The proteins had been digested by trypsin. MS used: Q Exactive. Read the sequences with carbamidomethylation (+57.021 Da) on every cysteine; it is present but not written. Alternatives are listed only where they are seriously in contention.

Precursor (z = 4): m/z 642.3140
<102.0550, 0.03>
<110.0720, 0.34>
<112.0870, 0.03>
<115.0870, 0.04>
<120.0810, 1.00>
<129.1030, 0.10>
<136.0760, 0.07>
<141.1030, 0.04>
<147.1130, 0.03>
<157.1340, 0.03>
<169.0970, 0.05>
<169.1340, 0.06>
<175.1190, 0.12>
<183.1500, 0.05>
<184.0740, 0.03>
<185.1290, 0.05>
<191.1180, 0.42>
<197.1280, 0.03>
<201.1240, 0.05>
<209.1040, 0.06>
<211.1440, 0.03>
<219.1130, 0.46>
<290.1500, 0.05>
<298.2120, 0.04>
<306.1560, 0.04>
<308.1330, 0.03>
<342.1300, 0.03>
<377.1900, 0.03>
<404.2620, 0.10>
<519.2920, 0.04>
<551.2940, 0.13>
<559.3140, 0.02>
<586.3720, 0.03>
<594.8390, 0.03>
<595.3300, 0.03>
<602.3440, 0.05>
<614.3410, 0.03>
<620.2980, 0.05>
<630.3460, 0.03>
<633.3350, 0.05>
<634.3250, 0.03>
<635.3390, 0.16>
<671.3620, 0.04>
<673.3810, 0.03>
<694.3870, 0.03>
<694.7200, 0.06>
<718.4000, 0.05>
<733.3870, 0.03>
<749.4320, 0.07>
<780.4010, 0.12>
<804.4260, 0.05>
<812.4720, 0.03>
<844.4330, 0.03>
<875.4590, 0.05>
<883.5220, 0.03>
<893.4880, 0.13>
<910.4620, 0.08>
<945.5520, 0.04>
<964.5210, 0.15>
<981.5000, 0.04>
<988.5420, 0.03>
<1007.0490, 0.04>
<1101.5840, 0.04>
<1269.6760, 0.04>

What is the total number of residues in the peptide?
22 residues in total.

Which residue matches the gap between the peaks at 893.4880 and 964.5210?
The residue mass of alanine (A) is 71.0371, which matches the gap of 71.0330.

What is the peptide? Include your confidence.
FAAPS[Phospho]RPLS[Phospho]PLPAHALFNDKTR [99%]

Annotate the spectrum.
110.07 H immonium | 112.09 R-NH3 immonium | 120.08 F immonium | 141.10 internal-AP-CO | 157.13 internal-AL-CO | 169.10 internal-AP | 175.12 y1 | 183.15 internal-PL-CO | 185.13 internal-AL | 191.12 a2 | 209.10 internal-AH | 211.14 internal-PL | 219.11 b2 | 290.15 b3 | 306.16 internal-PAH | 404.26 y3 | 519.29 y4 | 551.29 y9++ | 633.34 y5 | 635.34 y11++ | 780.40 y6 | 893.49 y7 | 964.52 y8 | 1101.58 y9 | 1269.68 y11

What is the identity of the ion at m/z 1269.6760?
The peak at m/z 1269.6760 is the ion y11, which here means the last 11 residues (PAHALFNDKTR), charge 1+.

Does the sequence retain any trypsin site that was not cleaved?
1 (after K20).